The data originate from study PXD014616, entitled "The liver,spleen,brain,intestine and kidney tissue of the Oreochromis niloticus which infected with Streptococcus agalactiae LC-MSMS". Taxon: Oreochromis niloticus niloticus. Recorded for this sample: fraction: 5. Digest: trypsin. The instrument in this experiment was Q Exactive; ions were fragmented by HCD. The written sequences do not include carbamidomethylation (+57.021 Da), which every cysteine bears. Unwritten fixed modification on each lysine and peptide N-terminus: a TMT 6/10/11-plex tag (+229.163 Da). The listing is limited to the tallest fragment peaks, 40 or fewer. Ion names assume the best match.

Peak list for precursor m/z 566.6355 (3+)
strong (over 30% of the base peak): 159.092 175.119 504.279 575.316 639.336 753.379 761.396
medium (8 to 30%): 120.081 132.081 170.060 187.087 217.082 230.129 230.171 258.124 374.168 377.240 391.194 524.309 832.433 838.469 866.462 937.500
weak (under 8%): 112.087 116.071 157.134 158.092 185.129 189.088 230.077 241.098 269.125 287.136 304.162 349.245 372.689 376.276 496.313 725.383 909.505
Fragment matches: Imm-R-NH3 112.087, Imm-F 120.081, int. LA-CO 157.134, y1-NH3 158.092, Imm-W 159.092, y1 175.119, int. LA 185.129, int. SE-CO 189.088, int. SE 217.082, int. N[+0.9840]N 230.077, int. AW-CO 230.129, whole tag 230.171, int. AW 258.124, y2-NH3 287.136, y2 304.162, a1 349.245, y6-NH3++ 372.689, y3-NH3 374.168, b1 377.240, y3 391.194, a2 496.313, y4 504.279, b2 524.309, y5 575.316, b3 639.336, a4 725.383, b4 753.379, y6 761.396, y7 832.433, a5 838.469, b5 866.462, a6 909.505, b6 937.500
Call: FFN[+0.9840]NLAWALSER (0.98)
Precursor mass error: +4.2 ppm
Explained intensity: 92%
Bonds covered: 11 of 11
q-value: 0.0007
Protein: Hemoglobin subunit alpha-B (LOC109201896, A0A669CMU2)
Species: Oreochromis niloticus
Order not shown by the fragments: none